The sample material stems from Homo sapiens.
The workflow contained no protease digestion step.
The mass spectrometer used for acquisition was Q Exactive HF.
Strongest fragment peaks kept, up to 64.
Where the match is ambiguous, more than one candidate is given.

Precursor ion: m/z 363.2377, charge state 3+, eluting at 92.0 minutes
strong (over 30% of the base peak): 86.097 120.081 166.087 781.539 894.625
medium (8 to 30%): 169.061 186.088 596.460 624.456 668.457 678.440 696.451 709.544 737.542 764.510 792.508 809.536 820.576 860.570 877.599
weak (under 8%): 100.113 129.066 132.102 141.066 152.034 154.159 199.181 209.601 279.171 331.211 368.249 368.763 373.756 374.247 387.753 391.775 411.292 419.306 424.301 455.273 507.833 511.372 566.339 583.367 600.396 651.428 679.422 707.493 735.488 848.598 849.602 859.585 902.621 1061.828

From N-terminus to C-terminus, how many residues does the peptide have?
9 amino acid residues.

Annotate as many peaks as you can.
{"immonium F": 120.081, "a7": 781.539, "y1": 166.087, "immonium L/I": 86.097, "b7": 809.536, "b2": 186.088, "b6": 696.451, "b7-NH3": 792.508, "b6-H2O": 678.440, "a6": 668.457, "b2-NH3": 169.061, "y7": 902.621, "internal IRKL": 511.372, "b6-NH3": 679.422, "y3-H2O": 374.247, "b5": 583.367, "y2": 279.171, "b4": 455.273, "b5-NH3": 566.339}

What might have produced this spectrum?
GQIRKLLLF (99%)

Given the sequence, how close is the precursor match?
Since the calculated m/z is 363.2377, the error works out to -0.1 ppm.

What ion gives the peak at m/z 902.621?
m/z 902.621, ion y7, the last 7 residues (IRKLLLF), charge 1+.

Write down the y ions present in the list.
y1, y2 and y7.

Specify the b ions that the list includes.
b2, b4, b5, b6 and b7.